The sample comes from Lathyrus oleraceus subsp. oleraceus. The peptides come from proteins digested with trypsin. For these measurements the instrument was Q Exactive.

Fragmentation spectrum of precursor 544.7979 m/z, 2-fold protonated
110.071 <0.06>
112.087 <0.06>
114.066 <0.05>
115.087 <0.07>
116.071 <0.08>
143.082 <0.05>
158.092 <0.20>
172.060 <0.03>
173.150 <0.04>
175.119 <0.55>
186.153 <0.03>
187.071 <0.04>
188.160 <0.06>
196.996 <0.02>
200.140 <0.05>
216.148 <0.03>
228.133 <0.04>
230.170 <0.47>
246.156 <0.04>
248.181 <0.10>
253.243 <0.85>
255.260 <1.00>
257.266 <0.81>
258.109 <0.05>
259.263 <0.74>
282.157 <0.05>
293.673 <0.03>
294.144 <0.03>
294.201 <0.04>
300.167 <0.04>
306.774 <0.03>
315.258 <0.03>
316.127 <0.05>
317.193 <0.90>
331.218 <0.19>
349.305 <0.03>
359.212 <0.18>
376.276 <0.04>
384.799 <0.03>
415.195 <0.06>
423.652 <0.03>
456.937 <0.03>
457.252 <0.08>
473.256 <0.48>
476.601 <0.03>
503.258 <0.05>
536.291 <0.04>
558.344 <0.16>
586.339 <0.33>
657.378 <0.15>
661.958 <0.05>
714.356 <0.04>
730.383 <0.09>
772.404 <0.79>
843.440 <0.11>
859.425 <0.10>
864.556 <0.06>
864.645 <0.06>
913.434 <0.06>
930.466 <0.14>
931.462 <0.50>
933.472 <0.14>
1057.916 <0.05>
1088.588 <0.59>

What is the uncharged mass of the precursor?
1087.581 Da, calculated as (m/z − 1.00728) × 2.

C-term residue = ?
R, that is, arginine.

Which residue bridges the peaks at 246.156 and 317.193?
The gap amounts to 71.037; the matching residue is alanine (A) at residue mass 71.037.

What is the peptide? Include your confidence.
[+229.1629]-ENIADAAR
Chance of being right: 0.99

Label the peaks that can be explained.
- y1, 175.119
- y2, 246.156
- y3, 317.193
- y5, 503.258
- y7, 730.383
- b1, 359.212
- b2, 473.256
- b3, 586.339
- b4, 657.378
- b5, 772.404
- b6, 843.440
- y1-NH3, 158.092
- y3-NH3, 300.167
- y4-NH3, 415.195
- a1, 331.218
- a3, 558.344
- precursor-NH3²⁺, 536.291
- precursor, 1088.588
- ADA internal, 258.109
- R-NH3 immonium, 112.087
- whole tag, 230.170

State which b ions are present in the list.
b1, b2, b3, b4, b5 and b6.

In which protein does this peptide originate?
Legumin J (LEGJ, P05692, Pisum sativum), residues 335 to 342 (shared; other genes: 1).

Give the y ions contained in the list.
y1, y2, y3, y5 and y7.